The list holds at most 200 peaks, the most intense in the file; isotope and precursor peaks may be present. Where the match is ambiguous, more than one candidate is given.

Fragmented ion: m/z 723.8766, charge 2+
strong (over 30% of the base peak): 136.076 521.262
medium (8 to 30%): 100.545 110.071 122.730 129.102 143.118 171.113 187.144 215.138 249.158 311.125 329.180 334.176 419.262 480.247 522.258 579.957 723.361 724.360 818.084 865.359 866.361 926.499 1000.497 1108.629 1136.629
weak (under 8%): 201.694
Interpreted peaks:
311.125	y2
521.262	y4
1000.497	y8
171.113	b2
334.176	b3
926.499	b8
1136.629	b10
143.118	a2
187.144	int(LT-28)
215.138	int(LT)
480.247	int(TSKY)
136.076	immonium Y
Interpretation: VAYLTSKYPLYE
Est. probability: 90%
Modifications: none
Formula: C70H103N13O20
Calculated mass: 1445.7442 Da
Mass error: -3.9 ppm
Matched intensity: 60%
Bonds covered: 5 of 11
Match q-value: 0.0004
Protein: Serine hydroxymethyltransferase (glyA, A0A4P9C8K9)
Position in protein: 398-409
Protein's organism: Eubacterium maltosivorans
Residues the ladder does not order: V1-A2, T5-Y8, P9-L10, Y11-E12

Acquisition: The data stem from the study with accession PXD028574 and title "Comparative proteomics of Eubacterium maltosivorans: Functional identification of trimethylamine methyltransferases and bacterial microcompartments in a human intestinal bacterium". The sample was prepared from Eubacterium maltosivorans. The sample: material: cells; medium: basal medium with 2.5 g/L peptone and 2.5 g/L yeast extract; treatment: betaine; dose: 20 mM; time: late exponential phase. Protease: trypsin. MS/MS on Orbitrap Exploris 480, fragmentation by HCD.